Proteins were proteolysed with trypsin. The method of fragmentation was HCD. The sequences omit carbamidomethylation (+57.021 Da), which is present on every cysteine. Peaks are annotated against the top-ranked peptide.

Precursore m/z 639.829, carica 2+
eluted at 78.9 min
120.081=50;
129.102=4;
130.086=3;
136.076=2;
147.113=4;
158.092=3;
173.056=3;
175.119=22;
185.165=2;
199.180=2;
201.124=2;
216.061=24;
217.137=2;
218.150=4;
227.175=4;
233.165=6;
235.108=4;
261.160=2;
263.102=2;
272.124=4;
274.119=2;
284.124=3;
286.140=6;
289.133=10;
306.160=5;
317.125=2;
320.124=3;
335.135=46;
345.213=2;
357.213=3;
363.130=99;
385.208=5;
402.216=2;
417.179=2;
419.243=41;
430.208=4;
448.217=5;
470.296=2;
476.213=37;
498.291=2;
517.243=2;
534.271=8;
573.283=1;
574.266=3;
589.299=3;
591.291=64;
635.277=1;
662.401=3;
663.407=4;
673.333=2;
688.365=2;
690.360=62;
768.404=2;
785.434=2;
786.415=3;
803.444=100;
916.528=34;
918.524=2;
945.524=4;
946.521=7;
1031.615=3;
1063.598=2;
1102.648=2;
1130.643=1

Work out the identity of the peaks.
175.119 = y1+, 306.160 = y2+, 419.243 = y3+, 534.271 = y4+, 591.291 = y5+, 690.360 = y6+, 803.444 = y7+, 916.528 = y8+, 1063.598 = y9+, 216.061 = b2+, 363.130 = b3+, 476.213 = b4+, 589.299 = b5+, 688.365 = b6+, 158.092 = y1-NH3+, 289.133 = y2-NH3+, 402.216 = y3-NH3+, 517.243 = y4-NH3+, 573.283 = y5-H2O+, 574.266 = y5-NH3+, 673.333 = y6-NH3+, 785.434 = y7-H2O+, 786.415 = y7-NH3+, 335.135 = a3+, 448.217 = a4+, 173.056 = int. GD, 199.180 = int. IL-CO, 227.175 = int. IL, 233.165 = int. FI-CO, 235.108 = int. DF-CO, 261.160 = int. FI, 263.102 = int. DF, 272.124 = int. VGD, 286.140 = int. GDL, 385.208 = int. LVGD, 417.179 = int. GDLM, 120.081 = imm. F

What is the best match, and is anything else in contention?
[Carbamyl]-GDFILVGDLMR, probability 0.99

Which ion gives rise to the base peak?
m/z 803.444 represents y7+, namely the last 7 residues (LVGDLMR), charge 1+.

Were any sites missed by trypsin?
No site was missed.

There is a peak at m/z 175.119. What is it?
The annotation at m/z 175.119 is y1+, which stands for the last residue (R), charge 1+.

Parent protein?
DNA damage-binding protein 1 (DDB1, Q16531), residues 918 to 928.